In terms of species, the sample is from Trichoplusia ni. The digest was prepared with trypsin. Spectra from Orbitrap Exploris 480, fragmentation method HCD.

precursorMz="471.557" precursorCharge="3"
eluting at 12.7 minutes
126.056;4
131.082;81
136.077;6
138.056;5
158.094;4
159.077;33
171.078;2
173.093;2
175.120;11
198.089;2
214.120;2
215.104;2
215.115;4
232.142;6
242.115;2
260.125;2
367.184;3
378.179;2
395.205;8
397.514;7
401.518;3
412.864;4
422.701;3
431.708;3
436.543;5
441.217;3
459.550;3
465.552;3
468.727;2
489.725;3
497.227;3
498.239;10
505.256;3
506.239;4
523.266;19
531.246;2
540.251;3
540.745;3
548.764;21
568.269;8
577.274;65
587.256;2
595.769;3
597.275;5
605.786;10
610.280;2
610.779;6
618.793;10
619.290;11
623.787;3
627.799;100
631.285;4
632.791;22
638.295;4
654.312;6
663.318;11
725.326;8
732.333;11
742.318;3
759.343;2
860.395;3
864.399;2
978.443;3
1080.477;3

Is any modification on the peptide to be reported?
Nope.

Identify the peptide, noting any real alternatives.
1) SATGTNRSDQYGR 0.99

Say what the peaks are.
131.082 [a2] | 136.077 [immonium Y] | 158.094 [y1-NH3] | 159.077 [b2] | 173.093 [internal AT] | 175.120 [y1] | 215.115 [y2-NH3] | 232.142 [y2] | 242.115 [b3-H2O] | 260.125 [b3] | 378.179 [y3-NH3] | 395.205 [y3] | 441.217 [y7++] | 465.552 [parent-H2O+++] | 489.725 [y8-NH3++] | 498.239 [y8++] | 505.256 [y4-H2O] | 506.239 [y4-NH3] | 523.266 [y4] | 540.251 [y9-NH3++] | 548.764 [y9++] | 568.269 [y10-H2O++] | 577.274 [y10++] | 618.793 [y11-H2O++] | 619.290 [y11-NH3++] | 627.799 [y11++] | 638.295 [y5] | 654.312 [y12-H2O++] | 663.318 [y12++] | 725.326 [y6] | 864.399 [y7-NH3] | 978.443 [y8-NH3]

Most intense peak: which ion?
The ion at m/z 627.799 is y11++, corresponding to the last 11 residues (TGTNRSDQYGR), charge 2+.

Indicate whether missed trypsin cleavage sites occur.
Missed cleavage count: 1; located after R7.